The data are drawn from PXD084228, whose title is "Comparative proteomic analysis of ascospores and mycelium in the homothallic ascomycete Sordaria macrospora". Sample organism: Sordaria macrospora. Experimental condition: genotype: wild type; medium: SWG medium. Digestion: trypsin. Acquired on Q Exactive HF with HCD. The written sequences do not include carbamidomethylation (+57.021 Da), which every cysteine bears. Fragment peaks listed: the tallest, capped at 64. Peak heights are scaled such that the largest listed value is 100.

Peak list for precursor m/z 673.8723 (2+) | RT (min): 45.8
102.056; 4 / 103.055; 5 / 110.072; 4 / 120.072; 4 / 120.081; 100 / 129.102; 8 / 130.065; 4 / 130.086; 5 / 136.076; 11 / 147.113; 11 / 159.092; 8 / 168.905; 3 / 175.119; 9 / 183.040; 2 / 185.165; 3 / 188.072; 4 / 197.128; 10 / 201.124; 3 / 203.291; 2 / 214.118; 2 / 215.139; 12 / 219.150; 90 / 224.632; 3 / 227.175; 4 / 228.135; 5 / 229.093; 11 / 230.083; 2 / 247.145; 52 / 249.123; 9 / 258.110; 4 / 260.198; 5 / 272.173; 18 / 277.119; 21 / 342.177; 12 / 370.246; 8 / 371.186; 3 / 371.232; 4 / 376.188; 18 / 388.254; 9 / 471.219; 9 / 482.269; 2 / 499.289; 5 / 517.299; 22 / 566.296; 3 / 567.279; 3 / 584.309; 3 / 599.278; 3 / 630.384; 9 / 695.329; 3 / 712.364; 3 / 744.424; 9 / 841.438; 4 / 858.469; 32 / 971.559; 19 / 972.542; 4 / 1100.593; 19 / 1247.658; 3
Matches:
1. VFEINNIEQIK	99%
PTMs: none
Theoretical neutral mass: 1345.7242 Da
Bond coverage: 10 of 10
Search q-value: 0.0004
Protein: Methylthioribulose-1-phosphate dehydratase (MDE1, A0A8S8ZZ09)
Position in protein: 161-171
Protein's organism: Sordaria macrospora
Ion assignments:
- 102.056: imm. E
- 120.081: imm. F
- 129.102: y1-H2O
- 130.086: y1-NH3
- 147.113: y1
- 219.150: a2
- 228.135: internal IN
- 229.093: internal NN
- 247.145: b2
- 249.123: internal FE-CO
- 258.110: internal EQ
- 260.198: y2
- 277.119: internal FE
- 342.177: internal INN
- 370.246: y3-H2O
- 371.232: y3-NH3
- 376.188: b3
- 388.254: y3
- 471.219: internal EINN
- 499.289: y4-H2O
- 517.299: y4
- 630.384: y5
- 744.424: y6
- 841.438: y7-NH3
- 858.469: y7
- 971.559: y8
- 1100.593: y9
- 1247.658: y10